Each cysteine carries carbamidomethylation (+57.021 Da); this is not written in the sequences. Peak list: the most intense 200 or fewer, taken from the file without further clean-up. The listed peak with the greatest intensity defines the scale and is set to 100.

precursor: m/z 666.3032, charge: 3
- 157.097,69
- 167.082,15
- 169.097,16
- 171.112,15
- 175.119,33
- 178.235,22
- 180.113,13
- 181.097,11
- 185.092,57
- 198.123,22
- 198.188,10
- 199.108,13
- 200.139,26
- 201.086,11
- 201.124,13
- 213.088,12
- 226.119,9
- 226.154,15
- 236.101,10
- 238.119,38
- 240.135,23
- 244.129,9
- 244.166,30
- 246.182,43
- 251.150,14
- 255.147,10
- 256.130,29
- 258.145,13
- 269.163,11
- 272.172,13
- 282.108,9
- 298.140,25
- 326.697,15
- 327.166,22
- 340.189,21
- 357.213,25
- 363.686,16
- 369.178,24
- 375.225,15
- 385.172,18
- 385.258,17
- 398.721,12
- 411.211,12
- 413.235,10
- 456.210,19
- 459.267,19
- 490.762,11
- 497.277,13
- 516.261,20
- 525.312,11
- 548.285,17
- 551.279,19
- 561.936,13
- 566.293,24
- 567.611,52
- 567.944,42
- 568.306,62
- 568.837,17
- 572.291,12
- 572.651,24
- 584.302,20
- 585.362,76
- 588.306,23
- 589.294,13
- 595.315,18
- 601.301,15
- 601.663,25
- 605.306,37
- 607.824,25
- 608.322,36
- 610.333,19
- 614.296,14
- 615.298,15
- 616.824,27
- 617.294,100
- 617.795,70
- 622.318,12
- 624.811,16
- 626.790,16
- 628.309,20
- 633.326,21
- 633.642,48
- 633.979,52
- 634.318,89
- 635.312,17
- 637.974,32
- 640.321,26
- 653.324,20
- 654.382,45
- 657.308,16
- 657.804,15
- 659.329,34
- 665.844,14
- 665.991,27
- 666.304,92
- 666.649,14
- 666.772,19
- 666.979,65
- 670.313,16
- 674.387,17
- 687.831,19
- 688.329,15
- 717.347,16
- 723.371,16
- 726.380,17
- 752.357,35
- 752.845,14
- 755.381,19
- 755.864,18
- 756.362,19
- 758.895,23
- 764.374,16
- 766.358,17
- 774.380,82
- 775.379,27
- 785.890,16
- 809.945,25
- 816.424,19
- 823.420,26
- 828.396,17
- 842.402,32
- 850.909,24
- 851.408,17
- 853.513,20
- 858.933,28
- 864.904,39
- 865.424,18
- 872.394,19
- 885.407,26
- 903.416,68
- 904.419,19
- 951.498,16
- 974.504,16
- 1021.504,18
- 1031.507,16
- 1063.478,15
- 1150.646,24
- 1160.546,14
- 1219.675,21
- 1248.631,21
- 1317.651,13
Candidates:
  TPS[+79.9663]KEDVEKEGEENGLR (confidence 50%)
  T[+79.9663]PSKEDVEKEGEENGLR (confidence 50%)
Assigned peaks under the best match: 171.112: a2; 175.119: y1; 181.097: b2-H2O; 199.108: b2; 459.267: y4; 516.261: y9 2+; 588.306: y5; 633.642: prec-H3PO4 3+; 633.979: prec-H3PO4 3+ M+1; 634.318: prec-H3PO4 3+ M+2; 666.304: prec 3+; 687.831: y12 2+; 688.329: y12 2+ M+1; 717.347: y6; 752.357: y13 2+; 756.362: y7-H2O; 774.380: y7; 775.379: y7 M+1; 850.909: y15-H3PO4 2+; 851.408: y15-H3PO4 2+ M+1; 885.407: y8-H2O; 903.416: y8; 904.419: y8 M+1; 1031.507: y9; 1160.546: y10

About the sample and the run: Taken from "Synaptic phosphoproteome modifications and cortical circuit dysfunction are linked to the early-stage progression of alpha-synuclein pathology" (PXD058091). The sample was obtained from Mus musculus. Mice were injected in the cortex or striatum with mouse alpha-synuclein preformed fibrils (PFFs) or monomeric alpha-synuclein as control to model early synucleinopathy. Phosphoproteomics of sensorimotor cortex homogenates 3 months post-injection compares PFF- versus monomer-injected animals for each injection site. Sample conditions: strain: C57; material: sensorimotor cortex homogenate; treatment: monomeric alpha-synuclein (control); time: 3 months post-injection; extract: phosphopeptide enrichment (PolyMAC). Peptides were produced with trypsin as the protease. Note that the data were acquired on Orbitrap Fusion Lumos with HCD fragmentation.